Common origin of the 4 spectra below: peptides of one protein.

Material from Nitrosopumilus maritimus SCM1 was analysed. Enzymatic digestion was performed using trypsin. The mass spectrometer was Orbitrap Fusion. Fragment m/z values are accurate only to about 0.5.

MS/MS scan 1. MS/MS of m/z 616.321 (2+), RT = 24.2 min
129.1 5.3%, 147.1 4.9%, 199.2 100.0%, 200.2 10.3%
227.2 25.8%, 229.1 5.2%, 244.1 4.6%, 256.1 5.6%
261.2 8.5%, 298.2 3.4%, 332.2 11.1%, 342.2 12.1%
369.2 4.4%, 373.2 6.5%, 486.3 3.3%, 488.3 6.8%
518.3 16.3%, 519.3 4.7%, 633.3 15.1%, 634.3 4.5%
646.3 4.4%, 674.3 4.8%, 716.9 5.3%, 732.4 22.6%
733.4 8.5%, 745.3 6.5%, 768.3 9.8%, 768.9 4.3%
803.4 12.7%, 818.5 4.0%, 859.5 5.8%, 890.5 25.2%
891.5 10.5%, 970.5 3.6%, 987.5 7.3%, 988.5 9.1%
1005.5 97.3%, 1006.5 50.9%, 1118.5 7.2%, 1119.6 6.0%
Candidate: LIDSAVDWANK
Certainty: near certain, 99%
Marked peaks: {"129.1": "y1-18", "147.1": "y1", "199.2": "a2", "227.2": "b2", "244.1": "y2-17", "261.2": "y2", "332.2": "y3", "342.2": "b3", "518.3": "y4", "519.3": "y4 isotope", "633.3": "y5", "634.3": "y5 isotope", "732.4": "y6", "733.4": "y6 isotope", "803.4": "y7", "890.5": "y8", "891.5": "y8 isotope", "987.5": "y9-18", "988.5": "y9-17", "1005.5": "y9", "1006.5": "y9 isotope", "1118.5": "y10", "1119.6": "y10 isotope"}

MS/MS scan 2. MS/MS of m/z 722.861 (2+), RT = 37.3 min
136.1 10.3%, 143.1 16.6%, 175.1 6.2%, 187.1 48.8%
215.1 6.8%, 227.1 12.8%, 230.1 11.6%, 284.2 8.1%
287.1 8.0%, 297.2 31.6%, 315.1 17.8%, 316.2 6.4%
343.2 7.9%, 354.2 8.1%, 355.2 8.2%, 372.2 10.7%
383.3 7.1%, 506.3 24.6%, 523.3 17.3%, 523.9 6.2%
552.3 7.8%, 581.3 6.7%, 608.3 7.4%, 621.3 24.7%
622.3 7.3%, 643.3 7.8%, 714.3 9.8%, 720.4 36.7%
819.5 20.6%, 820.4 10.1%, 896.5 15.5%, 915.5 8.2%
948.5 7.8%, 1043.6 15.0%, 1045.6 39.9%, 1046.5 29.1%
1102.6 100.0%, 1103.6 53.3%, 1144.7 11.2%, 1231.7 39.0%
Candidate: GDGIGPEVVDSMLR
Certainty: near certain, 99%
Marked peaks: {"175.1": "y1", "230.1": "b3", "315.1": "a4", "343.2": "b4", "372.2": "a5", "383.3": "b5-17", "506.3": "y4", "523.3": "y9^2+", "621.3": "y5", "622.3": "y5 isotope", "720.4": "y6", "819.5": "y7", "820.4": "y7 isotope", "948.5": "y8", "1045.6": "y9", "1046.5": "y9 isotope", "1102.6": "y10", "1103.6": "y10 isotope"}

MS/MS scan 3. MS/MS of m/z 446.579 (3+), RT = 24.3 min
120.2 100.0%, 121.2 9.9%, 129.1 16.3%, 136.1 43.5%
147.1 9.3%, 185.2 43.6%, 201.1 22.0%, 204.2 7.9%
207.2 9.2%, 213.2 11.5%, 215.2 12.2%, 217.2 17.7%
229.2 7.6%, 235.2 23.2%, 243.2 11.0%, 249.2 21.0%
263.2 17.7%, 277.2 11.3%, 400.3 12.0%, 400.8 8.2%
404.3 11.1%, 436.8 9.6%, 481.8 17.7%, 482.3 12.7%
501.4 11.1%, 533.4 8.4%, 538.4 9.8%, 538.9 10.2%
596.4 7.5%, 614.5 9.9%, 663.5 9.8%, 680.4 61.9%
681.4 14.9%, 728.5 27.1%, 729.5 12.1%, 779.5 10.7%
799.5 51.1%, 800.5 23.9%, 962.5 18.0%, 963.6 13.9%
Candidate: FDLYANIRPTK
Certainty: near certain, 99%
Marked peaks: {"120.2": "immonium F", "129.1": "y1-18", "136.1": "immonium Y", "147.1": "y1", "235.2": "a2", "263.2": "b2", "400.3": "y7^2+", "481.8": "y8^2+", "501.4": "y4", "538.4": "y9^2+", "614.5": "y5", "728.5": "y6", "729.5": "y6 isotope", "799.5": "y7", "800.5": "y7 isotope", "962.5": "y8", "963.6": "y8 isotope"}

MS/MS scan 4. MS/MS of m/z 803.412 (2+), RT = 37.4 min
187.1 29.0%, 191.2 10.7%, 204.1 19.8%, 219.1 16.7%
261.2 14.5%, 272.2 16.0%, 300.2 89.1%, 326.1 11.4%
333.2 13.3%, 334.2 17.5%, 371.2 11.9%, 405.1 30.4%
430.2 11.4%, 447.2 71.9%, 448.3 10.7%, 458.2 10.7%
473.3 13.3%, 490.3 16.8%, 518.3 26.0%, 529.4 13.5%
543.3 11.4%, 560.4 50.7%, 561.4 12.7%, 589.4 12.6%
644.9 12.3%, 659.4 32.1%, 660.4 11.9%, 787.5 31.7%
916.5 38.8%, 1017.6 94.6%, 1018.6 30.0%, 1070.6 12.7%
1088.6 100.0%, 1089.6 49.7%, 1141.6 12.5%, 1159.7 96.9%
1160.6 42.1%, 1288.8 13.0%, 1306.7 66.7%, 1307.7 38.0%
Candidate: DAIFAATEQVINEGK
Certainty: near certain, 99%
Marked peaks: {"187.1": "b2", "204.1": "y2", "272.2": "a3", "300.2": "b3", "333.2": "y3", "430.2": "y4-17 or b4-17", "447.2": "y4 or b4", "490.3": "a5", "518.3": "b5", "543.3": "y5-17", "560.4": "y5", "589.4": "b6", "644.9": "y12-18^2+", "659.4": "y6", "660.4": "y6 isotope", "787.5": "y7", "916.5": "y8", "1017.6": "y9", "1018.6": "y9 isotope", "1070.6": "y10-18", "1088.6": "y10", "1089.6": "y10 isotope", "1141.6": "b11-18 or y11-18", "1159.7": "y11", "1160.6": "y11 isotope", "1288.8": "y12-18", "1306.7": "y12", "1307.7": "y12 isotope"}

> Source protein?
Isocitrate dehydrogenase (NAD(+)) (Nmar_1379, A9A2N6).

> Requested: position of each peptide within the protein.
GDGIGPEVVDSMLR (10-23), FDLYANIRPTK (94-104), LIDSAVDWANK (154-164), DAIFAATEQVINEGK (300-314).

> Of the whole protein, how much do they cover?
The sequence coverage is 51 of 343 residues, equal to 15%.